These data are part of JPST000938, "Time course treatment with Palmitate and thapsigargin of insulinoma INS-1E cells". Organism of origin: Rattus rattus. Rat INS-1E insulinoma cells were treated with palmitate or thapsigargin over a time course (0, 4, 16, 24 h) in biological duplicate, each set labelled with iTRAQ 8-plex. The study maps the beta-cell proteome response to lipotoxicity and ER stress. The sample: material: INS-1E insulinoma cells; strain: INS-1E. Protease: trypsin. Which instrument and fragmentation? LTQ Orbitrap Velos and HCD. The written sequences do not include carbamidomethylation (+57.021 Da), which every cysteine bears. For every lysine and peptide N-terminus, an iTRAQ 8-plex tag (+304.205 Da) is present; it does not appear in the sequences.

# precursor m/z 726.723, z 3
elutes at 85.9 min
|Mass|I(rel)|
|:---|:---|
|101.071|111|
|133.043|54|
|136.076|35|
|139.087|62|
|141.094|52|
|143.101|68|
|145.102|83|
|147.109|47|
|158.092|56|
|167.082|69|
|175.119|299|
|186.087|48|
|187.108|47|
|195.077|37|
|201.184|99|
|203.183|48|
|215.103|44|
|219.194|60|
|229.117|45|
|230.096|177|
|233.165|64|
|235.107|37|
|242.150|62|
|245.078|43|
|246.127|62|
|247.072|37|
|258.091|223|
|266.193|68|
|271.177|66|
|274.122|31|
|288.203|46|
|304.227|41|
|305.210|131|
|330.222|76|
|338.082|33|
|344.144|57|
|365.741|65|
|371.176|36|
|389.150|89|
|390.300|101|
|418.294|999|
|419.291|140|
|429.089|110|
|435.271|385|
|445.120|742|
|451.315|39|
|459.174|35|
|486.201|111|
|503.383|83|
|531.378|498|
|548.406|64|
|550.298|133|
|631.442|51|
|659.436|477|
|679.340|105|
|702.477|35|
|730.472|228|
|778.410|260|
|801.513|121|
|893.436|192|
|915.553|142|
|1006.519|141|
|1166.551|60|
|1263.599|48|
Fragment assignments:
175.119 y1+
288.203 y2+
435.271 y3+
550.298 y4+
679.340 y5+
778.410 y6+
893.436 y7+
1006.519 y8+
1166.551 y9+
1263.599 y10+
418.294 b1+
531.378 b2+
659.436 b3+
730.472 b4+
801.513 b5+
915.553 b6+
158.092 y1-NH3+
271.177 y2-NH3+
390.300 a1+
503.383 a2+
631.442 a3+
702.477 a4+
186.087 int AN
187.108 int DV-CO
215.103 int DV
229.117 int LD
230.096 int PC-CO
242.150 int LQ
245.078 int ED
246.127 int CL-CO
258.091 int PC
274.122 int CL
344.144 int DVE
371.176 int PCL
389.150 int CLD
459.174 int DVED
486.201 int PCLD
101.071 immonium Q
133.043 immonium C(cam)
305.210 whole tag
419.291 b1+ isotope
Sequence: LLQAANPCLDVEDFLR (very high)
Elemental formula: C89[13C]7H156N25[15N]O29S
Monoisotopic mass: 2177.1457 Da
Cleavages seen: 15 of 15
From protein: Zinc finger CCHC domain-containing protein 12 (Zcchc12, Q5HZA3)
Residues: 100-115
Order not shown by the fragments: none